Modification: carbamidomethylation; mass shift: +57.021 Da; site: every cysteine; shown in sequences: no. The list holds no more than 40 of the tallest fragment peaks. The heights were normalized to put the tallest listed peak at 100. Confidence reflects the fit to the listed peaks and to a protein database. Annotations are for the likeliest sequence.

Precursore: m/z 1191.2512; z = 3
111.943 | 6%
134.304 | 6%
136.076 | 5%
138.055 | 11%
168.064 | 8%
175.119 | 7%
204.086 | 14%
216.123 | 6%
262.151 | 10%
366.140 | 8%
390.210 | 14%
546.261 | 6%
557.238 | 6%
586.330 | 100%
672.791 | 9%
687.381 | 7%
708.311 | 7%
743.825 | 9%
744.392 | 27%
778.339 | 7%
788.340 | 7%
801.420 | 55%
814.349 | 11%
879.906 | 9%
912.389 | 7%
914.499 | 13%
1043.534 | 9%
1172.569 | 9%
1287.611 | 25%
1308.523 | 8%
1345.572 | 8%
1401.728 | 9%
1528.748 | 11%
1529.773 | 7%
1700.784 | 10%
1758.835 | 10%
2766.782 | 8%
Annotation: 175.119 y1, 262.151 y2, 390.210 y3, 586.330 y5, 687.381 y6, 744.392 y7, 801.420 y8, 914.499 y9, 1043.534 y10, 1172.569 y11, 1287.611 y12, 1528.748 y14, 557.238 b5
Plausible peptides: {"NWQGAQSTQDEVAASAILTAQLDEELGGTPVQSR via the M+1 peak": "90%"}
Molecular formula: C150H240N44O57; Calculated monoisotopic mass: 3569.7234 Da; Intensity explained: 60%; Bond coverage: 13 of 33; Organism: Homo sapiens; Neutral mass: 3570.732 Da (M+1 peak)

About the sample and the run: The biological source of the sample is Homo sapiens. The sample: fraction: 04. Fragmentation technique: HCD.